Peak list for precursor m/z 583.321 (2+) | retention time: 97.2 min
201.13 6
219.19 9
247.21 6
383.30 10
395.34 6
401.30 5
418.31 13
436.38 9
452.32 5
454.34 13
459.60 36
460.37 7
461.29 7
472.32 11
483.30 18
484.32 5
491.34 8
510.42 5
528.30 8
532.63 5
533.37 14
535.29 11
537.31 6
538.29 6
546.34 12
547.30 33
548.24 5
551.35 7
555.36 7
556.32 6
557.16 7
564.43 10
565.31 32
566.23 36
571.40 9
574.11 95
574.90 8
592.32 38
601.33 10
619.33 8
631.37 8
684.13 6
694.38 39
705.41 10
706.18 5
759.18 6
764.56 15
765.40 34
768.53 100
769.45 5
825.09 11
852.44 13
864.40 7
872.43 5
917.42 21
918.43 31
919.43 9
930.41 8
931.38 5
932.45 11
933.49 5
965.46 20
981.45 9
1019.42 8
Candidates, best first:
#1 ALEFLGGAIM(ox)K (90%)
#2 TVTVAFPFQR (5%)
Mods: oxidation on M10; Calculated monoisotopic mass: 1164.6213 Da; Bond coverage: 7 of 10; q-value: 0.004; Neutral mass: 1164.627 Da; Stretches of unproven order: A1-L2, G7-I9
Matched peaks (first sequence):
y9^2	491.34
y5	535.29
a5	546.34
p-H2O^2	574.11
y6	592.32
b6	631.37
y7	705.41
y8	852.44
b9	872.43
y9	981.45
b10	1019.42

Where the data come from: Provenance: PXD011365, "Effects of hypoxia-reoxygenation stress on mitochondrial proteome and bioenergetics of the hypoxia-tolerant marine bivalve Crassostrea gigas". The sample originates from Magallana gigas. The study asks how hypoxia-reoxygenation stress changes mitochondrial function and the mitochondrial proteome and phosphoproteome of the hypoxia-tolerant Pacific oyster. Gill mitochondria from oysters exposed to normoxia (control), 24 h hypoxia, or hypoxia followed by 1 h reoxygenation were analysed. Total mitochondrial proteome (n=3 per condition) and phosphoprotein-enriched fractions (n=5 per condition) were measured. The sample: material: gill mitochondria; extract: phosphoprotein-enriched mitochondrial proteins. The peptides come from proteins digested with trypsin. Precursors were fragmented using CID. Fragment tolerance: 0.5 m/z.